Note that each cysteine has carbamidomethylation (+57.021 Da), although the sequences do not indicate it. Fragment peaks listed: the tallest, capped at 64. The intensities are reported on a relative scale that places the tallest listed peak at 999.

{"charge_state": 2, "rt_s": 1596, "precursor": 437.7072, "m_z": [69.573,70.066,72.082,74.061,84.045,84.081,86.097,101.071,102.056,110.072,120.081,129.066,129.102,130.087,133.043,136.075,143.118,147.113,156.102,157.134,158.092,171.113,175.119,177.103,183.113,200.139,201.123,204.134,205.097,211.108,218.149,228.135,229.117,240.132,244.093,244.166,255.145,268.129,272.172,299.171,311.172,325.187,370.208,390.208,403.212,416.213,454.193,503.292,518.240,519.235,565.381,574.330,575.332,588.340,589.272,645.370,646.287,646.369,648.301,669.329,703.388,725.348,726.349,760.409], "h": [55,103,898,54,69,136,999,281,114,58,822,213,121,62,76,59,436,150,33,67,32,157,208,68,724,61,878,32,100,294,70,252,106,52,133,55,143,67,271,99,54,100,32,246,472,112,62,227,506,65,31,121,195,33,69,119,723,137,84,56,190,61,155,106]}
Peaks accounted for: 175.12 (y1 +R), 272.17 (y2 +P), 403.21 (y3 +M), 518.24 (y4 +D), 589.27 (y5 +A), 229.12 (b2 +EV), 158.09 (y1-NH3), 255.15 (y2-NH3), 211.11 (b2-H2O), 268.13 (b3-H2O), 454.19 (b5-H2O), 102.06 (a1), 201.12 (a2), 244.09 (int. GAD), 70.07 (immonium P), 72.08 (immonium V), 84.05 (immonium E-H2O)
Candidates:
* EVGADMPR [0.99]
Modified residues: none
Formula: C35H59N11O13S
Calculated mass: 873.4015 Da
Share of listed intensity explained: 35%
Backbone bonds with an ion: 6 of 7
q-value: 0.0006
Order not shown by the fragments: E1-V2
Probable second peptide in the scan: LNAAIGASR [z=2] - 228.14 (b2), 299.17 (b3), 370.21 (b4), 390.21 (y4), 503.29 (y5), 574.33 (y6), 645.37 (y7)

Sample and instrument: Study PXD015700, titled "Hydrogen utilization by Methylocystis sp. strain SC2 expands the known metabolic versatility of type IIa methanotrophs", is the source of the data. The material is from Methylocystis hydrogenophila. Cleavage enzyme: trypsin. MS used: Q Exactive.